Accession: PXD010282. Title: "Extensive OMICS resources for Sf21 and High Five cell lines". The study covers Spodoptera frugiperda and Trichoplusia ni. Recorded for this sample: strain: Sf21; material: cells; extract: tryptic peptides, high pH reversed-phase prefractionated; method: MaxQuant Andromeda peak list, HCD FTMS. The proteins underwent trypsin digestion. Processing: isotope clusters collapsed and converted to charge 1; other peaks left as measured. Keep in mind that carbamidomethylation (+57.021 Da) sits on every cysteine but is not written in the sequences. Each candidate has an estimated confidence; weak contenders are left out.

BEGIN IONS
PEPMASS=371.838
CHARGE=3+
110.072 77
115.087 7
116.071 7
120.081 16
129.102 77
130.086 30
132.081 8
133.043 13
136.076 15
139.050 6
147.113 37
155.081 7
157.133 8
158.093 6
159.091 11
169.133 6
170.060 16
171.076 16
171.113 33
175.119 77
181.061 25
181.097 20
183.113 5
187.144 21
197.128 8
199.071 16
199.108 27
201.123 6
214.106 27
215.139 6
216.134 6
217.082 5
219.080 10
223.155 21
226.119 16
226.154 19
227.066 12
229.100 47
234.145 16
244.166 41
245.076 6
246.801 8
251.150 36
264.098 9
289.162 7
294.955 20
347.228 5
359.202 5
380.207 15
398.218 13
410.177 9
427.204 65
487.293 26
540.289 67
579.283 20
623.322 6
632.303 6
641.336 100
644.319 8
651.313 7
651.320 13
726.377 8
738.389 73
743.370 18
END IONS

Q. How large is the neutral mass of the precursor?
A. Applying (m/z − 1.00728) × 3 yields 1112.492 Da.

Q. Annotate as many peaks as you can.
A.
y1 +R	175.119
y3 +HD	427.204
y3^2	214.106
y4 +I	540.289
y5 +T	641.336
y6 +P	738.389
y6^3	246.801
b2 +ED	245.076
y1-17	158.093
y3-17	410.177
y5-18	623.322
b2-18	227.066
a2	217.082
imm. H	110.072

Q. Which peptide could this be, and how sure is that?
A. EDMPTIHDR
Chance of being right: 0.99